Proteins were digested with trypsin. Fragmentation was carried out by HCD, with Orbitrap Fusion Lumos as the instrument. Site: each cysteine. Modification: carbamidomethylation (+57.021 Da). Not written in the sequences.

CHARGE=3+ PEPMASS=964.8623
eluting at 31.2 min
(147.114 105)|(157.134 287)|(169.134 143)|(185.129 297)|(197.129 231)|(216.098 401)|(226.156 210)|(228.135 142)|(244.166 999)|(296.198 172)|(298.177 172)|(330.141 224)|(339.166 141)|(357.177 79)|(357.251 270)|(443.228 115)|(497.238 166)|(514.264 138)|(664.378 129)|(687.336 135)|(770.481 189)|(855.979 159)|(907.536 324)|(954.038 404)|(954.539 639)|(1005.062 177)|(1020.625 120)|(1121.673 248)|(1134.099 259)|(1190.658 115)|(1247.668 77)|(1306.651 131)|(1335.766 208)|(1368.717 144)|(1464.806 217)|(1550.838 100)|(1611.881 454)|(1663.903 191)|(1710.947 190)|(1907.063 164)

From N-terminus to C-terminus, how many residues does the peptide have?
A total of 26 residues.

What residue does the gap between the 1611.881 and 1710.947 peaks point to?
The gap is 99.066, which matches valine (V), residue mass 99.068.

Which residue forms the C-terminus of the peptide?
Lysine, written K.

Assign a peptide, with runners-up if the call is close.
ALSQNLEETPVVFEDVTLHQATILPK
Posterior probability: 90%

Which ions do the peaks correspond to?
- 244.166: y(2)
- 954.539: y(17) 2+ isotope
- 1611.881: y(14)
- 954.038: y(17) 2+
- 216.098: SQ internal
- 907.536: y(8)
- 185.129: b(2)
- 157.134: a(2)
- 357.251: y(3)
- 1121.673: y(10)
- 197.129: PV internal
- 330.141: SQN internal
- 1464.806: y(13)
- 226.156: y(2)-H2O
- 1335.766: y(12)
- 1710.947: y(15)
- 770.481: y(7)
- 296.198: PVV internal
- 298.177: TPV internal
- 497.238: b(5)-NH3
- 1907.063: y(17)
- 855.979: y(15) 2+
- 169.134: PV-CO internal
- 228.135: NL internal
- 339.166: NLE-H2O internal
- 514.264: b(5)
- 687.336: PVVFED internal
- 1020.625: y(9)
- 443.228: LSQN internal
- 147.114: y(1)
- 357.177: NLE internal

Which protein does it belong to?
Fatty acid synthase (A0A4X1U8L3), residues 930 to 955; it is shared, with other genes numbering 8.

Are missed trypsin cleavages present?
Count: 0.

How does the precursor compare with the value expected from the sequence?
The calculated value is m/z 964.8500, and the resulting error is +12.8 ppm.

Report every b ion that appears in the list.
b2 and b5.